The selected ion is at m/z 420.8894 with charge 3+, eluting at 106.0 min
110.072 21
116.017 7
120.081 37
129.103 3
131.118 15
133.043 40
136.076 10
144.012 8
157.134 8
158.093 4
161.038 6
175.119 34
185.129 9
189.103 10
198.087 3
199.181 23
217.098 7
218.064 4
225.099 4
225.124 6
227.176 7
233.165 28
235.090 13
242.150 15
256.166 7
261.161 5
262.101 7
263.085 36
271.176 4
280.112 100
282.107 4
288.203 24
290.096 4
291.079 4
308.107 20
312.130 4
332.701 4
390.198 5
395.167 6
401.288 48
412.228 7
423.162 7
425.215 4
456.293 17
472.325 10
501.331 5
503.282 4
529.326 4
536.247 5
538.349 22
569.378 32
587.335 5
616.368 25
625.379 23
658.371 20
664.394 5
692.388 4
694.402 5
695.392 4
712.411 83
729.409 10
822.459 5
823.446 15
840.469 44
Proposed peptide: C(cam)FIQSSHLIR (confident, 99%)
Modifications: carbamidomethylation on C1; Monoisotopic mass: 1259.6445 Da; Mass error: +1.5 ppm; Share of listed intensity explained: 62%; From protein: Zinc finger protein 8 (ZNF8, P17098); Residues: 475-484; Species: Homo sapiens; Residues whose order the peaks leave open: C1-F2
Assigned peaks: 175.119: y1; 288.203: y2; 401.288: y3; 538.349: y4; 625.379: y5; 712.411: y6; 840.469: y7; 308.107: b2; 158.093: y1-17; 271.176: y2-17; 261.161: y4-17(2+); 694.402: y6-18; 822.459: y7-18; 823.446: y7-17; 412.228: y7-17(2+); 290.096: b2-18; 133.043: a1; 280.112: a2; 199.181: int LI-28; 225.099: int SH; 227.176: int LI; 242.150: int IQ; 312.130: int SSH; 425.215: int SSHL; 110.072: H immonium; 120.081: F immonium

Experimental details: Species: Homo sapiens. Proteins were cut into peptides with trypsin. Fragmentation method: HCD.